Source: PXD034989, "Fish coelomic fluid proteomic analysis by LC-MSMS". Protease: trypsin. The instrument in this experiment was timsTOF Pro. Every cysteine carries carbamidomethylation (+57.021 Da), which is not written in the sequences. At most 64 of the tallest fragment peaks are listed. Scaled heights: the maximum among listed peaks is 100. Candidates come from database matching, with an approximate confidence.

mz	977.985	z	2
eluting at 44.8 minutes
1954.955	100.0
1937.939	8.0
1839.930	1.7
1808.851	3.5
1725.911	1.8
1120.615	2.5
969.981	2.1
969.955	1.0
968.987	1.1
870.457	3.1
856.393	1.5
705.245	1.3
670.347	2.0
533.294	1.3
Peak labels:
1954.955,precursor
1808.851,b16
870.457,y8
1120.615,y10
670.347,y6
1725.911,y15
1839.930,y16
533.294,y5
705.245,b6-NH3
968.987,precursor-H2O++
Suggested sequence: DNSQNYIHISIHSAEVK
Match confidence: probable, 90%
Modifications: none | Calculated monoisotopic mass: 1953.9545 Da | Matched intensity: 90% | Bond coverage: 7 of 16 | Source protein: Complement C3 isoform X1 (LOC106564830, A0A1S3L7F1) | Position in protein: 448-464 | Neutral mass: 1953.955 Da | Stretches of unproven order: S3-I7, H8-I9, S10-I11, S13-V16